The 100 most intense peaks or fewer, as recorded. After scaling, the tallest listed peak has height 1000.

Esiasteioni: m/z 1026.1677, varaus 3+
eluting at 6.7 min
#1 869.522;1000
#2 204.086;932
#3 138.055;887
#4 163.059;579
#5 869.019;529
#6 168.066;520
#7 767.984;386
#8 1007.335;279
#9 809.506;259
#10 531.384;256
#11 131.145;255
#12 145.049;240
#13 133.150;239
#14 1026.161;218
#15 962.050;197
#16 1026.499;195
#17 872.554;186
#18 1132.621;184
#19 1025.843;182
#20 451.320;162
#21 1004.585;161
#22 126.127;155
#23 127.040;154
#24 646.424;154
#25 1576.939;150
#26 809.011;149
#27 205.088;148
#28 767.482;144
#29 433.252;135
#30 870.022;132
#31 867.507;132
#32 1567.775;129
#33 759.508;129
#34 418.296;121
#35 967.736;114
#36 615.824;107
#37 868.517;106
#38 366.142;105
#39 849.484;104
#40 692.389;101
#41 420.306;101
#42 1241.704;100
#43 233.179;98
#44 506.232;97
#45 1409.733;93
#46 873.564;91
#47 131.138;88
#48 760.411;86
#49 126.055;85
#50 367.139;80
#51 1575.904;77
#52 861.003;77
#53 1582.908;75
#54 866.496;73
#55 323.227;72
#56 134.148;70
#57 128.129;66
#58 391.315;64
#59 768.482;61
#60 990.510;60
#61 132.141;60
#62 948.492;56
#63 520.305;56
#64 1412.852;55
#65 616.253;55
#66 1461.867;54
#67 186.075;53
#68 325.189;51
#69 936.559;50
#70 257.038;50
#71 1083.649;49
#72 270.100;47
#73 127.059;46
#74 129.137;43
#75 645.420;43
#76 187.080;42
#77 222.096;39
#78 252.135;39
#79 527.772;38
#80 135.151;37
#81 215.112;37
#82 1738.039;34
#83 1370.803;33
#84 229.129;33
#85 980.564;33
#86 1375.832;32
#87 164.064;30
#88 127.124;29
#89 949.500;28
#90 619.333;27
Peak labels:
| m/z | ion |
|---|---|
| 451.320 | y1 |
| 418.296 | b1 |
| 531.384 | b2 |
| 645.420 | b3 |
| 872.554 | b5 |
| 1083.649 | b7 |
| 138.055 | ox HexNAc fragment |
| 168.066 | ox HexNAc-2H2O |
| 186.075 | ox HexNAc-H2O |
| 204.086 | ox HexNAc |
| 366.142 | ox HexHexNAc |
| 767.482 | Y0^2 |
| 869.019 | Y1^2 |
| 1132.621 | Y4^2 |
| 325.189 | internal-INP |
| 126.127 | tag reporter |
| 127.124 | tag reporter |
| 128.129 | tag reporter |
| 129.137 | tag reporter |
| 131.138 | tag reporter |
| 131.145 | tag reporter |
| 132.141 | tag reporter |
| 133.150 | tag reporter |
| 134.148 | tag reporter |
| 135.151 | tag reporter |
| 205.088 | ox HexNAc M+1 |
| 646.424 | b3 M+1 |
| 767.984 | Y0^2 M+1 |
| 768.482 | Y0^2 M+2 |
| 869.522 | Y1^2 M+1 |
| 870.022 | Y1^2 M+2 |
| 873.564 | b5 M+1 |
Possible sequences:
#1 [TMTpro]-LLNINPN[Glycan:HexNAc2Hex7]K[TMTpro] with an M+2 precursor (very likely, 90%)
Modified residues: a TMTpro tag on the N-terminus, an N-glycan of composition HexNAc2Hex7 on N7 and a TMTpro tag on K8 | Calculated monoisotopic mass: 3073.4821 Da | Bonds covered: 5 of 7

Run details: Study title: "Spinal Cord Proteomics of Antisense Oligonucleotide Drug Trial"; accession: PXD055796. The sample was obtained from Homo sapiens. For digestion, trypsin was used. Mass spectrometer: Orbitrap Astral. Fragmentation method: HCD.